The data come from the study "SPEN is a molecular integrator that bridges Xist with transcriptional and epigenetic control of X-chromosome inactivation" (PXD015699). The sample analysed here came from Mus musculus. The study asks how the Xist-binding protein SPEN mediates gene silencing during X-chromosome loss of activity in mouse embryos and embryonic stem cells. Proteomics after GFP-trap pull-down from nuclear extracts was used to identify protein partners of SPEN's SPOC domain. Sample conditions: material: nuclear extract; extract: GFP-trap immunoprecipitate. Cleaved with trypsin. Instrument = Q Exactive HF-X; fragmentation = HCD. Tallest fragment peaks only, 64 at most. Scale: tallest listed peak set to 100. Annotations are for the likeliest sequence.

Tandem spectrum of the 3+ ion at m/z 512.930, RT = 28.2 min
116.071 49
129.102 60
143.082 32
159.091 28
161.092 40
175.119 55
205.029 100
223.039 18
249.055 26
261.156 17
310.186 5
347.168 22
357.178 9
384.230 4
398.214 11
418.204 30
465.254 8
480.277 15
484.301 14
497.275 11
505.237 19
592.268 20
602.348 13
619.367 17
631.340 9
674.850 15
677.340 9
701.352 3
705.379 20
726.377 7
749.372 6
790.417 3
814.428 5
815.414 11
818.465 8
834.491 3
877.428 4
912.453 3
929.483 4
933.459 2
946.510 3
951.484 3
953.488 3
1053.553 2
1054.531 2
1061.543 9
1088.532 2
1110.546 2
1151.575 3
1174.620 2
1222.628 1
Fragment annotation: 129.10 [y1-H2O] | 161.09 [a2] | 705.38 [y6] | 505.24 [b10-NH3 2+] | 261.16 [y2] | 674.85 [y12 2+] | 398.21 [y3] | 357.18 [internal IDQ] | 631.34 [y11 2+] | 1061.54 [y9] | 465.25 [y8-NH3 2+] | 818.47 [y7] | 929.48 [y8-NH3] | 946.51 [y8] | 1174.62 [y10]
Leading candidate: STSSIDQLGHLHNK
Probability: 0.99
PTMs: none | Elemental formula: C64H105N21O23 | Calculated monoisotopic mass: 1535.7692 Da | Share of listed intensity explained: 30% | Bonds covered: 9 of 13 | Measured neutral mass: 1535.768 Da